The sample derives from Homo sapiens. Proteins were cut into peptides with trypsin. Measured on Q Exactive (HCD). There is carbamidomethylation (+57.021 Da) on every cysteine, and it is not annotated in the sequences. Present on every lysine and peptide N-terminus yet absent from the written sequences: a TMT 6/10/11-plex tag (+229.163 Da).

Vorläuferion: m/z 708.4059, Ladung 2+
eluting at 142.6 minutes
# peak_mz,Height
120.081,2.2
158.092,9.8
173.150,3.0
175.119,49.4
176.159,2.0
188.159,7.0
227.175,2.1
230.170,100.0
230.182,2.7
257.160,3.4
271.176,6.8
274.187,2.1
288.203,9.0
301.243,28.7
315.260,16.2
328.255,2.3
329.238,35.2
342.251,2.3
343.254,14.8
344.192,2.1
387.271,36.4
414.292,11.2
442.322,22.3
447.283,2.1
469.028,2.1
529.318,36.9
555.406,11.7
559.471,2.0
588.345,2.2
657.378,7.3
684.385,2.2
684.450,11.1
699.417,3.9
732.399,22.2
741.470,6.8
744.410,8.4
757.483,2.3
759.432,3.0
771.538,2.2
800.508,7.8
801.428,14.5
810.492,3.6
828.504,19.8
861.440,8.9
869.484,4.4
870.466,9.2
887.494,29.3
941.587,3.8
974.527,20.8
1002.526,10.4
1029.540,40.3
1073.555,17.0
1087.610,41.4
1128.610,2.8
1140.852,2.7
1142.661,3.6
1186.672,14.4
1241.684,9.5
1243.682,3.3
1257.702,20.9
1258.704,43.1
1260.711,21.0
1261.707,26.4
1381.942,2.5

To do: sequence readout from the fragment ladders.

Since the precursor at m/z 708.4059 has charge 2+, its neutral mass is 1414.797 Da.

Reading from the C-terminal end, the y series starts at water plus a proton (19.018):
y1 175.119: +156.101 = R
y2 288.203: +113.084 = L/I
y3 387.271: +99.068 = V
y(n) 759.432: +372.161 = maybe W + W
y(n) 887.494: +128.062 = Q
y(n) 1002.526: +115.032 = D
y(n) 1073.555: +71.029 = A
Intact peptide (MH+) less the final y ion: 342.25 = L/I with the terminal +229.16

b ladder as read from the N-terminus, with a proton (1.007) as the base:
b1 343.254: +342.247 = L/I with the terminal +229.16
b2 414.292: +71.038 = A
b3 529.318: +115.026 = D
b4 657.378: +128.060 = Q
b5 744.410: +87.032 = S
b6 801.428: +57.018 = G
b8 1029.540: +228.112 = a gap that may be D + L/I, or E + V, or M + P (this step gives no order)
b9 1128.610: +99.070 = V
b10 1241.684: +113.074 = L/I
Interval from the last b ion to the full peptide (MH+ less H2O): 156.11 = R

These steps get as far as LADQSG{228.112}VLR, leaving the gaps open. L = Leu or Ile.

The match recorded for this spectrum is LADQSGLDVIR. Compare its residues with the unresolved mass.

LD accounts for the 228.112 gap (calc. 228.111).
Its calculated mass is 1414.798 Da, and the precursor gives 1414.797.

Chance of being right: 99%
Peak labels:
158.092,y1-NH3
175.119,y1
230.170,cleaved tag
271.176,y2-NH3
288.203,y2
315.260,a1
343.254,b1
387.271,y3
414.292,b2
529.318,b3
657.378,b4
744.410,b5
759.432,y7
801.428,b6
869.484,y8-H2O
870.466,y8-NH3
887.494,y8
1002.526,y9
1029.540,b8
1073.555,y10
1128.610,b9
1241.684,b10
Probable co-eluting peptide: VLIEGSINSVR/2 at m/z 708.43, with y2 274.187, b2 442.322, b3 555.406, y5 588.345, b4 684.450, y7 732.399, b5 741.470, b6 828.504, y8 861.440, b7 941.587, y9 974.527, y10 1087.610, b9 1142.661